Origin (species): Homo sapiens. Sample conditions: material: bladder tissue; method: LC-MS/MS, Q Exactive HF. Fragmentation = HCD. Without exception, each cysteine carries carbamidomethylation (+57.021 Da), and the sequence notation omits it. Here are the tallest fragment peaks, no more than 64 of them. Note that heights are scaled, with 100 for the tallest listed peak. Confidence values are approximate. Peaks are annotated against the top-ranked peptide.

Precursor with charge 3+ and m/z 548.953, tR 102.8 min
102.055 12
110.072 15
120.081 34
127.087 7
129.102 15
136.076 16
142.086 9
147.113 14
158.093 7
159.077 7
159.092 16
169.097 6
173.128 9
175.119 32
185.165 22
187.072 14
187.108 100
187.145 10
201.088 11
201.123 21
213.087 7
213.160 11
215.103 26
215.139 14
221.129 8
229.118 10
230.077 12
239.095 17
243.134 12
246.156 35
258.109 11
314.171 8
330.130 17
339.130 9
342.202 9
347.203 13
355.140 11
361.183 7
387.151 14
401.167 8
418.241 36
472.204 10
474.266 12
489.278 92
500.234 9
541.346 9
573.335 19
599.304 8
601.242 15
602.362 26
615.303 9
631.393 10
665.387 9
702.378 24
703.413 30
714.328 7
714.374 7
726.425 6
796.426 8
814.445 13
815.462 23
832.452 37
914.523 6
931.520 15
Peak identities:
y1	175.119
y2	246.156
y3	347.203
y4	418.241
y5	489.278
y6	602.362
y7	703.413
y8	832.452
y9	931.520
b2	215.103
b3	330.130
b4	401.167
b5	472.204
b6	601.242
b7	714.328
y1-NH3	158.093
y8-H2O	814.445
a2	187.108
DA-CO internal	159.077
LV-CO internal	185.165
DA internal	187.072
TI-CO internal	187.145
AE internal	201.088
VE-CO internal	201.123
LV internal	213.160
TI internal	215.139
VE internal	229.118
EL internal	243.134
DAA internal	258.109
AEL internal	314.171
ELV internal	342.202
DAAE internal	387.151
imm. E	102.055
Leading candidate: N(deam)VDAAELVETIAATAR
Conf.: very high
Modified residues: deamidation on N1
Molecular formula: C69H117N19O27
Matched intensity: 66%
Protein match: Pyridoxal-dependent decarboxylase domain-containing protein 1 (PDXDC1, Q6P996)
Location: 582-597
Organism: Homo sapiens
Precursor neutral mass: 1643.837 Da
Residues whose order the peaks leave open: N1-V2